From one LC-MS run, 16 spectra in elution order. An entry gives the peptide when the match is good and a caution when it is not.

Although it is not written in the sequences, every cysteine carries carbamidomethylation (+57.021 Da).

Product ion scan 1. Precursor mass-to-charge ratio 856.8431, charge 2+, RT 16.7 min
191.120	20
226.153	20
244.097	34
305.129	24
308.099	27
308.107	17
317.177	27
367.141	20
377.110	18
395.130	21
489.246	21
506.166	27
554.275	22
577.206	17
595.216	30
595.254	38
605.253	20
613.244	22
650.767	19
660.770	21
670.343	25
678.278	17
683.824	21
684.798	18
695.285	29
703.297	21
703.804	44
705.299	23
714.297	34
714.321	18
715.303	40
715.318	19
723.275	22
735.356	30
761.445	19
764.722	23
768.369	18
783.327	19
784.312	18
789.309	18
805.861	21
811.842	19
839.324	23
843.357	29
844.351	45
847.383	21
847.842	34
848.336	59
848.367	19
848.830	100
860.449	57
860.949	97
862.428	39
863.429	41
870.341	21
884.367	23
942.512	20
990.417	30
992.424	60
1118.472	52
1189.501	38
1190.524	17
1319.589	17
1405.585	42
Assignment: FCSEAQFECQNHR
Conf.: 0.99
Elemental formula: C70H101N23O24S2 | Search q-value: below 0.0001 | Species: Homo sapiens
Peak identities: {"308.107": "b2", "367.141": "a3", "377.110": "internal CSE", "506.166": "b4-H2O", "554.275": "y4", "577.206": "b5-H2O", "595.216": "b5", "595.254": "y9++", "650.767": "y10-H2O++", "703.297": "y11++", "714.321": "y5", "723.275": "b6", "783.327": "y12++", "843.357": "y6", "847.842": "prec-H2O++", "848.336": "prec-NH3++", "848.830": "prec-NH3++ isotope", "870.341": "b7", "990.417": "y7", "1118.472": "y8", "1189.501": "y9", "1405.585": "y11"}

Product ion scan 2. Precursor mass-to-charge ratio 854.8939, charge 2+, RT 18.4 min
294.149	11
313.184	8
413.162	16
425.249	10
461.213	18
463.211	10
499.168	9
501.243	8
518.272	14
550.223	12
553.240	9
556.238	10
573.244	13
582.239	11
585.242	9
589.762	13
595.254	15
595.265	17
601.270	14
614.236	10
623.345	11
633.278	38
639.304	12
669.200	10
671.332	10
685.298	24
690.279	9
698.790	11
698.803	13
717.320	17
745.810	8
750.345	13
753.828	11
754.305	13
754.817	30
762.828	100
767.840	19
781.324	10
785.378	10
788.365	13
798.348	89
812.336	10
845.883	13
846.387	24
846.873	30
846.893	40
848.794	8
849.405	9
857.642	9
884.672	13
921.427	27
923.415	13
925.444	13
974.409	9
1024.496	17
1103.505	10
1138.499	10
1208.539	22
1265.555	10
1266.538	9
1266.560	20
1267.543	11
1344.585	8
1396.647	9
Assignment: IAQMGSEAHVNTCYK
Conf.: 0.99
Elemental formula: C71H113N21O24S2 | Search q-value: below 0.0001 | Species: Homo sapiens
Peak identities: {"313.184": "b3", "461.213": "y7++", "463.211": "b9++", "501.243": "b5", "553.240": "y4-H2O", "633.278": "y11++", "685.298": "y5", "690.279": "y12-NH3++", "698.803": "y12++", "717.320": "b7", "753.828": "y13-H2O++", "754.305": "y13-NH3++", "762.828": "y13++", "788.365": "b8", "798.348": "y14++", "845.883": "prec-H2O++", "846.387": "prec-NH3++", "846.893": "prec-NH3++ isotope", "921.427": "y7", "1024.496": "b10", "1103.505": "y9-H2O", "1208.539": "y10", "1265.555": "y11"}

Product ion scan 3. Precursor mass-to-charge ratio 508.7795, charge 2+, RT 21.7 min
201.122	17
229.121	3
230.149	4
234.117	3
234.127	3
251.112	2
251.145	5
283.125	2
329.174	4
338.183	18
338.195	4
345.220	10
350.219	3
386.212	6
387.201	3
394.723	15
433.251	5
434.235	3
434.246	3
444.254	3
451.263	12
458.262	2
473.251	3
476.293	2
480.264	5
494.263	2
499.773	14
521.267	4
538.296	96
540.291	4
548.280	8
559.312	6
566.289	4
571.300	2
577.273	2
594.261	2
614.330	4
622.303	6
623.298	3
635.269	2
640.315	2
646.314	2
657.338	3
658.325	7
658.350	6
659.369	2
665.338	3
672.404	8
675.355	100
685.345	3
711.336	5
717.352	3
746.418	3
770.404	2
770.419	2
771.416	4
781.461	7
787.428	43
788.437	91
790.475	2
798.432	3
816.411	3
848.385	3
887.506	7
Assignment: EVLHSYLR
Conf.: 0.99
Elemental formula: C46H73N13O13 | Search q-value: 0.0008 | Species: Homo sapiens
Peak identities: {"201.122": "a2", "229.121": "b2", "329.174": "y5-H2O++", "338.183": "y5++", "350.219": "internal VLH", "386.212": "y6-NH3++", "394.723": "y6++", "433.251": "y3-H2O", "434.235": "y3-NH3", "444.254": "y7++", "451.263": "y3", "499.773": "prec-H2O++", "521.267": "y4-NH3", "538.296": "y4", "548.280": "b5-H2O", "566.289": "b5", "657.338": "y5-H2O", "658.325": "y5-NH3", "675.355": "y5", "711.336": "b6-H2O", "770.419": "y6-H2O", "771.416": "y6-NH3", "788.437": "y6", "887.506": "y7"}

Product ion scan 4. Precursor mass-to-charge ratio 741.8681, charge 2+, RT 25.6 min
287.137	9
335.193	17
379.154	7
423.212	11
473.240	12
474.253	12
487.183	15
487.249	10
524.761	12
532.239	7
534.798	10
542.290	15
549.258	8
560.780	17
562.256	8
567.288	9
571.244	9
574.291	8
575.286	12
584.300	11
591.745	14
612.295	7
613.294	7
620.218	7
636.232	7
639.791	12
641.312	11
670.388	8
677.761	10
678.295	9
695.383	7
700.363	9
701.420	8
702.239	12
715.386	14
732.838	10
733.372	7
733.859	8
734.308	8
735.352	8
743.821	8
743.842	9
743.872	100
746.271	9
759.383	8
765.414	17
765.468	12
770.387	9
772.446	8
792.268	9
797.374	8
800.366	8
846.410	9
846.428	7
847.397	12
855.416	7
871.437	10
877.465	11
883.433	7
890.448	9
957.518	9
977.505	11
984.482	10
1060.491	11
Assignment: KDVAQSLENYTSK
Conf.: 0.90
Elemental formula: C63H103N17O24 | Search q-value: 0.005 | Species: Homo sapiens
Peak identities: {"335.193": "y3", "542.290": "b5", "562.256": "y10-NH3++", "612.295": "y5", "733.372": "prec-NH3++", "871.437": "b8"}

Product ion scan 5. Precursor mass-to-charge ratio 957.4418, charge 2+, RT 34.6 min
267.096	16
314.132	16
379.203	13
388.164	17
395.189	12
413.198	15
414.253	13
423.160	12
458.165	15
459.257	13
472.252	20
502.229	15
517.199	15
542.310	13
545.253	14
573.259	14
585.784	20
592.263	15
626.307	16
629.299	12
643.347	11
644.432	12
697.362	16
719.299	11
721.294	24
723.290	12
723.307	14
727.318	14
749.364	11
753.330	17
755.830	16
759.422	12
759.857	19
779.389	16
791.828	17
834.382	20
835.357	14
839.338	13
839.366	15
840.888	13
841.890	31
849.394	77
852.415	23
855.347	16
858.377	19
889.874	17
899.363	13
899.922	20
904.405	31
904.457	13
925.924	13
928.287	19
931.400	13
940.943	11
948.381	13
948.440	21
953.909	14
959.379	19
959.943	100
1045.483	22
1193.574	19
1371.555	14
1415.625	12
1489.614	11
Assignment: SEPVINNDNPLESNDEK
Conf.: 0.90
Elemental formula: C78H124N22O34 | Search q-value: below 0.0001 | Species: Homo sapiens
Peak identities: {"314.132": "b3", "395.189": "b4-H2O", "413.198": "b4", "592.263": "y5", "721.294": "y6", "834.382": "y7", "840.888": "y15-NH3++", "849.394": "y15++", "948.440": "prec-H2O++", "1045.483": "y9", "1193.574": "b11", "1371.555": "y12-NH3"}

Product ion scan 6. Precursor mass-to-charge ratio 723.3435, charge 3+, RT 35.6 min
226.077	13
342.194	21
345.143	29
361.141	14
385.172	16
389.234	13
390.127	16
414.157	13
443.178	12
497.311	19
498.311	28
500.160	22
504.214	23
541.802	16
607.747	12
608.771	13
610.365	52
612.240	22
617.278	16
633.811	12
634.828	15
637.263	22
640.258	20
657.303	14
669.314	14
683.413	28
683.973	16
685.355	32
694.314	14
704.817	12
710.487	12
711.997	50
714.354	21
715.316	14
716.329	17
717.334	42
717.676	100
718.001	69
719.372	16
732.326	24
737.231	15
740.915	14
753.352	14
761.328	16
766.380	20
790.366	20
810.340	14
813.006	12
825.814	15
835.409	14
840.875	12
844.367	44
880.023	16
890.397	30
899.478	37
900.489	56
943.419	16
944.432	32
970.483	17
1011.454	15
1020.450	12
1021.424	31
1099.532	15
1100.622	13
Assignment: ENQQHYGDLLNHCAVLEK
Conf.: 0.90
Elemental formula: C92H142N28O31S | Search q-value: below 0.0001 | Species: Homo sapiens
Peak identities: {"389.234": "y3", "637.263": "b5", "716.329": "b12-H2O++", "717.334": "prec-H2O+++", "717.676": "prec-NH3+++", "719.372": "y6", "766.380": "y13++", "840.875": "b14++", "890.397": "b15++", "970.483": "y8", "1011.454": "b17++"}

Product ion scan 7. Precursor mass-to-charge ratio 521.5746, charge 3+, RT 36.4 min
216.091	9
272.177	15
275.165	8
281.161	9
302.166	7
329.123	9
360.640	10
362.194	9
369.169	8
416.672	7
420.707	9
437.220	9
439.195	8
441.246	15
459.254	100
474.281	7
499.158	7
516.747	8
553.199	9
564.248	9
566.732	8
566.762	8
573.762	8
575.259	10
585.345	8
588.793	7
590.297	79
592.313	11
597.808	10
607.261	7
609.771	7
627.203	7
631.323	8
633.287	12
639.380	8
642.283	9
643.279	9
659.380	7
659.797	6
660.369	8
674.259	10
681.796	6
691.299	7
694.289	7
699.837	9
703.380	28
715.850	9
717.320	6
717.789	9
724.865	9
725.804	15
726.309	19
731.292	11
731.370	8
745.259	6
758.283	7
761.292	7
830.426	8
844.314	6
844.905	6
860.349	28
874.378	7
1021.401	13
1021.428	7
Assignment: VYHCNWLMPSQK
Conf.: 0.90
Elemental formula: C70H103N19O18S2 | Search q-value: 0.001 | Species: Homo sapiens
Peak identities: {"329.123": "b5-NH3++", "441.246": "y4-H2O", "459.254": "y4", "573.762": "y9-NH3++", "590.297": "y5", "642.283": "y10-NH3++", "703.380": "y6", "860.349": "b6"}

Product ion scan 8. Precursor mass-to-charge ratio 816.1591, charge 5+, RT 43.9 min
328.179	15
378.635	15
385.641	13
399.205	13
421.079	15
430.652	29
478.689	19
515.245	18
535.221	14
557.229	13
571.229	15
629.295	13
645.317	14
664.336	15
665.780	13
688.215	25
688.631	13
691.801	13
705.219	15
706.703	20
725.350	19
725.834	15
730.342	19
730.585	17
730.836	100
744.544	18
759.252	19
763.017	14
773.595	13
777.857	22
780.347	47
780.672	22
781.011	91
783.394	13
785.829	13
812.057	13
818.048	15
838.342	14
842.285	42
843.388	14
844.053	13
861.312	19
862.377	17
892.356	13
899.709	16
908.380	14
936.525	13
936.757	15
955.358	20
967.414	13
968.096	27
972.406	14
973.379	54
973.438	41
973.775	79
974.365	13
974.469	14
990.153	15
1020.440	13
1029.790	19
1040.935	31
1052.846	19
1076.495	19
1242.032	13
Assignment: CHTCEATLWPGGYEQHPGDGHFYCLQHLPQTDHK
Conf.: 0.60
Peak identities: {"399.205": "y3", "430.652": "b7++", "571.229": "b9-H2O++", "688.215": "b5", "725.350": "y6", "759.252": "b6", "763.017": "y19+++", "842.285": "b7-H2O", "955.358": "b8-H2O", "973.379": "b8", "973.438": "y25+++", "973.775": "y25+++ isotope"}

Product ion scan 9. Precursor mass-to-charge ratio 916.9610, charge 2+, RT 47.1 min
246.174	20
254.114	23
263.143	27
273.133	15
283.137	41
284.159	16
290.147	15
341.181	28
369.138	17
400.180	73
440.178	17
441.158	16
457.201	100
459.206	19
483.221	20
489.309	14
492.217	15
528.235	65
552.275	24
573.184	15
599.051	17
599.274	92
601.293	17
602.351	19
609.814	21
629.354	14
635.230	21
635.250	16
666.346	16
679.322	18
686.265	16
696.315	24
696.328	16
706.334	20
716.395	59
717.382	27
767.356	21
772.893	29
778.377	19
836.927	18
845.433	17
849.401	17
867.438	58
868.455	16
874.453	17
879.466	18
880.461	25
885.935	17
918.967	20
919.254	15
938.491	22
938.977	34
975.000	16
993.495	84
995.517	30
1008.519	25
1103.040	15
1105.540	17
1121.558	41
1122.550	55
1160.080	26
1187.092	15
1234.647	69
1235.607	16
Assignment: [+42.0106]-TQQGAALQNYNNELVK
Conf.: 0.99
Elemental formula: C78H125N23O28 | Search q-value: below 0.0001 | Species: Homo sapiens
Peak identities: {"254.114": "b2-H2O", "400.180": "b3", "440.178": "b4-NH3", "457.201": "b4", "528.235": "b5", "552.275": "y9-H2O++", "599.274": "b6", "602.351": "y5", "716.395": "y6", "717.382": "y13++", "772.893": "y14-NH3++", "836.927": "y15-NH3++", "845.433": "y15++", "879.466": "y7", "993.495": "y8", "1121.558": "y9", "1234.647": "y10"}

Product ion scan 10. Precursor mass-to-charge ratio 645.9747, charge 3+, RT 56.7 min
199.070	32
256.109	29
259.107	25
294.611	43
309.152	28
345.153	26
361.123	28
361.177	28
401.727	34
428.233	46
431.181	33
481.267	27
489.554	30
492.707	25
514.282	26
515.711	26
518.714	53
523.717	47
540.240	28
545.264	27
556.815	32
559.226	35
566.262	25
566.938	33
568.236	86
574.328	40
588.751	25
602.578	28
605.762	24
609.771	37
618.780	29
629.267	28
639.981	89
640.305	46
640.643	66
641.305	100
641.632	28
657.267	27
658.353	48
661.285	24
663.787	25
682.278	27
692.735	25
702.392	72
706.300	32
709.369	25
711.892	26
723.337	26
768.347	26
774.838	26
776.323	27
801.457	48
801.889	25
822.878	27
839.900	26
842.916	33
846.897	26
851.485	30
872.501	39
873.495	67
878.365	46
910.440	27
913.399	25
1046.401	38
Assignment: ENSHHWSWAVQWLQK
Conf.: 0.90
Elemental formula: C90H122N26O23 | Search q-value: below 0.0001 | Species: Homo sapiens
Peak identities: {"294.611": "b5-NH3++", "345.153": "internal SWA", "428.233": "y7-NH3++", "523.717": "b8-H2O++", "559.226": "b9-H2O++", "568.236": "b9++", "574.328": "y4", "639.981": "prec-H2O+++", "640.305": "prec-NH3+++", "640.643": "prec-NH3+++ isotope", "702.392": "y5", "774.838": "b12++", "801.457": "y6", "822.878": "b13-NH3++", "872.501": "y7", "878.365": "b7", "1046.401": "b8-H2O"}

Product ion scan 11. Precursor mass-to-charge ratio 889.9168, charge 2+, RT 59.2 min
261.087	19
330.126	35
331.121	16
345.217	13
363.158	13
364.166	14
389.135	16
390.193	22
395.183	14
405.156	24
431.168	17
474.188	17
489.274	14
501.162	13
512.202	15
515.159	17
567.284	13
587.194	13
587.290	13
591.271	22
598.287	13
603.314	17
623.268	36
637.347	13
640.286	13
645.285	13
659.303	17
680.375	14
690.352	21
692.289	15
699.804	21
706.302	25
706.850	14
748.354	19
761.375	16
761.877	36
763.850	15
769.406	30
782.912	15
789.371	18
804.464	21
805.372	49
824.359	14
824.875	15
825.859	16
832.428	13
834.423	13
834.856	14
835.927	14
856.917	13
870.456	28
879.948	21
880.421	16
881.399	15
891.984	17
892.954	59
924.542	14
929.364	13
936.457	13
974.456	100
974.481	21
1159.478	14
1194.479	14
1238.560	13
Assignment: IDVDTNFPECVVDAGK
Conf.: 0.90
Elemental formula: C76H119N19O28S | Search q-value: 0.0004 | Species: Homo sapiens
Peak identities: {"330.126": "internal DVD", "331.121": "internal DTN", "390.193": "y4", "489.274": "y5", "640.286": "b6-H2O", "748.354": "y7", "805.372": "b7", "824.359": "y15-H2O++", "824.875": "y15-NH3++", "881.399": "prec-NH3++", "974.456": "y9"}

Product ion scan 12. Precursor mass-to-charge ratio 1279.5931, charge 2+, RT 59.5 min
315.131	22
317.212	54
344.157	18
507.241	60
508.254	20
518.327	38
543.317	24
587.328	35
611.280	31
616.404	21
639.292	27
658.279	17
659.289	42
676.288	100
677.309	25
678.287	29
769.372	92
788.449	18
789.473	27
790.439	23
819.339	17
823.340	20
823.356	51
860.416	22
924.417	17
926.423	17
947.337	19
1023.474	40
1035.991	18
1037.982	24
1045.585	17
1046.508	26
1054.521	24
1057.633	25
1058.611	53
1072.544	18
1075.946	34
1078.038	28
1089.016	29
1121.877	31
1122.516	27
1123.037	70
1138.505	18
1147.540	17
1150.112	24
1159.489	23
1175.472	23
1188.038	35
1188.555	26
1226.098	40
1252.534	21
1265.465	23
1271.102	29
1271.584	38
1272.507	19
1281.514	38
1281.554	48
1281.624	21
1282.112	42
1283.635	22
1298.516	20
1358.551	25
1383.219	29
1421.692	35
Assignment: ANEPTYFTVDCSEAGQGDVSIGIK
Conf.: 0.90
Elemental formula: C109H168N28O41S | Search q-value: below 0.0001 | Species: Homo sapiens
Peak identities: {"315.131": "b3", "317.212": "y3", "616.404": "y6", "658.279": "b6-H2O", "676.288": "b6", "788.449": "y8", "823.356": "b7", "924.417": "b8", "1023.474": "b9", "1122.516": "y21++", "1138.505": "b10", "1281.514": "b11-NH3", "1298.516": "b11"}

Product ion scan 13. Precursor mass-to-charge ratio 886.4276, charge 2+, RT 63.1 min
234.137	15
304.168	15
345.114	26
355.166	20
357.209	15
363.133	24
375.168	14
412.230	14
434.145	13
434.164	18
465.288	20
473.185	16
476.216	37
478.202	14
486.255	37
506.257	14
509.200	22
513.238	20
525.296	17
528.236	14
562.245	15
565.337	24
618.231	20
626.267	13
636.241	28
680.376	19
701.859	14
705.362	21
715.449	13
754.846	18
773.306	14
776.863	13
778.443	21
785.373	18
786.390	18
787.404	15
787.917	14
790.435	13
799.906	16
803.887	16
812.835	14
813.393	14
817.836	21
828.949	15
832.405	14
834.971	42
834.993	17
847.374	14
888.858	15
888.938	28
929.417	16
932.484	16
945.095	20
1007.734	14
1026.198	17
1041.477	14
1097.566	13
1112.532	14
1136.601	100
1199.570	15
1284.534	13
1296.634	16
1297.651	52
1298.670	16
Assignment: TTCLCPNFVNTGFIK
Conf.: 0.90
Elemental formula: C78H122N20O23S2 | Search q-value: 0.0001 | Species: Homo sapiens
Peak identities: {"363.133": "b3", "375.168": "internal TCL", "476.216": "b4", "565.337": "y5", "618.231": "b5-H2O", "636.241": "b5", "705.362": "y12++", "776.863": "y13-NH3++", "778.443": "y7", "785.373": "y13++", "1136.601": "y10", "1296.634": "y11"}

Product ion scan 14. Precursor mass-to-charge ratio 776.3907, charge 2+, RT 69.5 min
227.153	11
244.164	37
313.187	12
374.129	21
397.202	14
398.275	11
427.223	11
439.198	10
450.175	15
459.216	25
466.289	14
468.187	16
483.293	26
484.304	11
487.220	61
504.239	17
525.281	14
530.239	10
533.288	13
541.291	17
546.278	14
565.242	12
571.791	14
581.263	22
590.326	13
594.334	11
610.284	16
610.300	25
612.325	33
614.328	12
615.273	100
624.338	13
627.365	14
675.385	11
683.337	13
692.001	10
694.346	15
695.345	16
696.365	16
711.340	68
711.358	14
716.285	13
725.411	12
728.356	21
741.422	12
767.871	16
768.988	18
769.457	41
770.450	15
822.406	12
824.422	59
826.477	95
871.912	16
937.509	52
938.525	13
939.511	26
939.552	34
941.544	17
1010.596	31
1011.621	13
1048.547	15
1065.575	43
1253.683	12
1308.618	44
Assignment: [-17.0265]-QFDIQLLTHNDPK
Conf.: 0.99
Elemental formula: C70H106N18O22 | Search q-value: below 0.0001 | Species: Homo sapiens
Peak identities: {"244.164": "y2", "374.129": "b3", "487.220": "b4", "533.288": "y9++", "610.300": "y5", "615.273": "b5", "694.346": "b12-H2O++", "711.340": "y6", "728.356": "b6", "767.871": "prec-NH3++", "824.422": "y7", "937.509": "y8", "1048.547": "y9-NH3", "1065.575": "y9", "1308.618": "b11"}

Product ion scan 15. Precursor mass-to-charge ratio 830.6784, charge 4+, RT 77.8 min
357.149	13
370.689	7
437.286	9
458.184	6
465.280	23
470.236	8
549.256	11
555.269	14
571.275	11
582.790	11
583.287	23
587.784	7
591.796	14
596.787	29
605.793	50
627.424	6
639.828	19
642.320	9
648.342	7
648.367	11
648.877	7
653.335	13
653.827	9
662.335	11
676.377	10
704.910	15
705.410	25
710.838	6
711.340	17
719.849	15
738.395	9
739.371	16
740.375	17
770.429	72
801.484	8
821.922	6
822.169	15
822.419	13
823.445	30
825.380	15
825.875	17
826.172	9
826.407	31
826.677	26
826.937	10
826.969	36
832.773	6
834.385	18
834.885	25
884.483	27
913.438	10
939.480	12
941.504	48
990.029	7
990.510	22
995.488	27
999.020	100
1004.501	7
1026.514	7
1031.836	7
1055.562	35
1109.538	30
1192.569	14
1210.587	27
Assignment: IIM[+15.9949]RM[+15.9949]EKYSLLLESVASILQNSVSFMER
Conf.: 0.60
Peak identities: {"549.256": "y9++", "596.787": "y10-H2O++", "605.793": "y10++", "653.335": "y11-H2O++", "653.827": "y11-NH3++", "662.335": "y11++", "826.172": "prec-H2O++++", "826.407": "prec-NH3++++", "826.937": "b13++", "884.483": "b23+++", "990.029": "b17-H2O++", "990.510": "b17-NH3++", "999.020": "b17++", "1031.836": "y26+++", "1055.562": "b18++", "1192.569": "y10-H2O", "1210.587": "y10"}

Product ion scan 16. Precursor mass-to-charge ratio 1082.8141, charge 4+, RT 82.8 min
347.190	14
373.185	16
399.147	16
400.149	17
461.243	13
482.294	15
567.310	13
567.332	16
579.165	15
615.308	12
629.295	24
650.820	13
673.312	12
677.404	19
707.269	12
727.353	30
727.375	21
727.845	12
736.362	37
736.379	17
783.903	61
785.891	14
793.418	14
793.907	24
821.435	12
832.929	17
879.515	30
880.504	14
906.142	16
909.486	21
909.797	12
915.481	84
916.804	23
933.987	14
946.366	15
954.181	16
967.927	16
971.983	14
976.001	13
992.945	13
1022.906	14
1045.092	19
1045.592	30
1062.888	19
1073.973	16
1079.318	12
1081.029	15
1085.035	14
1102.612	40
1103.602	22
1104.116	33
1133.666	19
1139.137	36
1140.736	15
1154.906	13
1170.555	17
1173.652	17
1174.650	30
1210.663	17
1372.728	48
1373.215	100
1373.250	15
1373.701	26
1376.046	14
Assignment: AMAVLTDHPYASLTLPDDAAADCLFLRPGLPGVPPFLLHR
Conf.: 0.90
Elemental formula: C198H307N51O54S2 | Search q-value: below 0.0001 | Species: Homo sapiens
Peak identities: {"373.185": "b4", "399.147": "internal PDDA", "629.295": "b12++", "727.353": "b14-H2O++", "736.362": "b14++", "783.903": "b15-H2O++", "879.515": "y7", "915.481": "y25+++", "1045.092": "y18++", "1045.592": "y18++ isotope", "1102.612": "y19++", "1170.555": "b11", "1173.652": "y21++", "1372.728": "y25++", "1376.046": "y38+++"}

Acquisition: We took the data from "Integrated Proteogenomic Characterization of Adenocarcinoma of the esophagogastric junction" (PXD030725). Sample from Homo sapiens. Conditions of this sample: material: esophagogastric junction tissue. Digested with trypsin. Spectra were acquired on autoflex.